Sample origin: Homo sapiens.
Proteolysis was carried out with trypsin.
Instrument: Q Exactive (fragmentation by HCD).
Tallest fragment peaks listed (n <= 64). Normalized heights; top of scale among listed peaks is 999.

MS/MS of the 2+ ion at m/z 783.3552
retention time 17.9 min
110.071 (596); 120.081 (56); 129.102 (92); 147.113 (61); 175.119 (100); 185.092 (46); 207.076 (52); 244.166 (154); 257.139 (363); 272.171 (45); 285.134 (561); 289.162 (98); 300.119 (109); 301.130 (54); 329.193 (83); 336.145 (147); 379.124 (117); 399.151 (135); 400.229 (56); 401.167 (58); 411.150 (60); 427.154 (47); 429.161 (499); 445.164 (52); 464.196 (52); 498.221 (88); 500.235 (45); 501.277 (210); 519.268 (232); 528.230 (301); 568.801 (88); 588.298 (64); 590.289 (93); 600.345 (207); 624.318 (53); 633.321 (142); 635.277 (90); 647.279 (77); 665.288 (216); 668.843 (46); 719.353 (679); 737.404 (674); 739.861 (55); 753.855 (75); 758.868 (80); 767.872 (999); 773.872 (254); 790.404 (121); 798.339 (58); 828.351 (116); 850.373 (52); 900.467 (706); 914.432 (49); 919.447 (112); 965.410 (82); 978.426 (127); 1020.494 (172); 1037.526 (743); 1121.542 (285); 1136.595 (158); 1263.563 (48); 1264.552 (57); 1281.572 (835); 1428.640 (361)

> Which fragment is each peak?
- y1, 175.119
- y2, 289.162
- y5, 590.289
- y7, 790.404
- y8, 919.447
- y9, 1020.494
- y10, 1121.542
- y11, 1281.572
- y12, 1428.640
- b2, 285.134
- b3, 445.164
- y11-H2O, 1263.563
- y11-NH3, 1264.552
- b3-H2O, 427.154
- a2, 257.139
- Imm-H, 110.071
- Imm-F, 120.081

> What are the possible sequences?
#1 HFC[+57.0215]TTESIATENR [very high, 99%]